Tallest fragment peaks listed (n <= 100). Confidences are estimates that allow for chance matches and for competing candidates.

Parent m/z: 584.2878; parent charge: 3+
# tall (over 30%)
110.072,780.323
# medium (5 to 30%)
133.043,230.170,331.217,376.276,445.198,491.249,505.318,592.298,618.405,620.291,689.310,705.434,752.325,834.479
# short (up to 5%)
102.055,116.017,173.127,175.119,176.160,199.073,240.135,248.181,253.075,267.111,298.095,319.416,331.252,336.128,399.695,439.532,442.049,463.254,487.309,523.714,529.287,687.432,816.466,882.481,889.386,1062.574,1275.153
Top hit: [TMT6plex]-TC[Carbamidomethyl]EC[Carbamidomethyl]HESIEK[TMT6plex]
ID confidence: almost certain
Modifications: a TMT 6/10/11-plex tag on the N-terminus, carbamidomethylation on C2, carbamidomethylation on C4 and a TMT 6/10/11-plex tag on K10 | Calculated monoisotopic mass: 1749.8432 Da | Error: -0.9 ppm | Explained intensity: 88% | Cleavages seen: 9 of 9 | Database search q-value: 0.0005 | Species: Homo sapiens | Measured neutral mass: 1749.842 Da | Residues whose order the peaks leave open: none
Annotated peaks: 376.28 [y1], 505.32 [y2], 618.41 [y3], 705.43 [y4], 834.48 [y5], 331.22 [b1], 491.25 [b2], 620.29 [b3], 780.32 [b4], 523.71 [b6++], 487.31 [y2-H2O], 816.47 [y5-H2O], 463.25 [a2], 592.30 [a3], 752.33 [a4], 267.11 [HE internal], 298.10 [C[Carbamidomethyl]H internal], 102.06 [immonium E], 110.07 [immonium H], 133.04 [immonium C(cam)], 230.17 [cleaved tag]

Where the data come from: Derived from Homo sapiens. Kinobeads competition pull-down with PARP inhibitors (olaparib, talazoparib, niraparib) in a lysate mix of human cell lines and placenta, in a 9-point dose-response with TMT quantification. The aim is to find kinase off-targets of each inhibitor. Proteolysis: trypsin.